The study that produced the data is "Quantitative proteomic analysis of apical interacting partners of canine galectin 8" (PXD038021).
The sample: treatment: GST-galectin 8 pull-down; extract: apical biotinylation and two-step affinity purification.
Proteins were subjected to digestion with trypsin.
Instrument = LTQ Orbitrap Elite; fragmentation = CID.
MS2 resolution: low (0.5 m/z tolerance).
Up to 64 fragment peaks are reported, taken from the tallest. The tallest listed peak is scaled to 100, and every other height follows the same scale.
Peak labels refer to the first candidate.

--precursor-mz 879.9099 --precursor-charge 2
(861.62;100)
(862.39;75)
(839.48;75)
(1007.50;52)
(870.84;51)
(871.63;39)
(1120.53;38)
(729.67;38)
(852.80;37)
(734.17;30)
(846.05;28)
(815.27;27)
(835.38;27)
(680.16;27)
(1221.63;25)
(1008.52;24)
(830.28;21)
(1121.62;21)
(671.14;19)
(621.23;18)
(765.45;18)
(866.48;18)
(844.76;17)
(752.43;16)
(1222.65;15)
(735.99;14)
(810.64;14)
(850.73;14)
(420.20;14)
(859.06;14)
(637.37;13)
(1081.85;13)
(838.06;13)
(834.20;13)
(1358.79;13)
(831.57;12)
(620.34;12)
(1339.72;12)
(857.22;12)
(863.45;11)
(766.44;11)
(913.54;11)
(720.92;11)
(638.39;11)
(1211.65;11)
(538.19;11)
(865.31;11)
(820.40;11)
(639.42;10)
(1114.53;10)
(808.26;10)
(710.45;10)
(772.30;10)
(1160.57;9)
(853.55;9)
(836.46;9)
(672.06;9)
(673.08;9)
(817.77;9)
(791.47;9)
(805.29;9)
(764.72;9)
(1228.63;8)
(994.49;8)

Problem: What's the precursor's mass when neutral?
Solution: 1757.805 Da, from (m/z − 1.00728) × 2.

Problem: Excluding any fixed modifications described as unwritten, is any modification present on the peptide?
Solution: Yes; carbamidomethylation on C9 and carbamidomethylation on C14.

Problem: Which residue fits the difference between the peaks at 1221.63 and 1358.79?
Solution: That is a gap of 137.16, so it matches histidine (H) (residue mass 137.06).

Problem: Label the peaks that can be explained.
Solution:
y3 420.20
y5 620.34
y9 1007.50
y10 1120.53
y11 1221.63
y12 1358.79
y12²⁺ 680.16
y13²⁺ 729.67
b5 538.19
b7 752.43
b13 1339.72
b6-H2O 621.23
b8-H2O 791.47
precursor-H2O²⁺ 870.84
y11 M+1 1222.65

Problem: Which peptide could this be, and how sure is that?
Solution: EGDVHTLGC[Carbamidomethyl]GIAEC[Carbamidomethyl]LK
Conf.: confident, 99%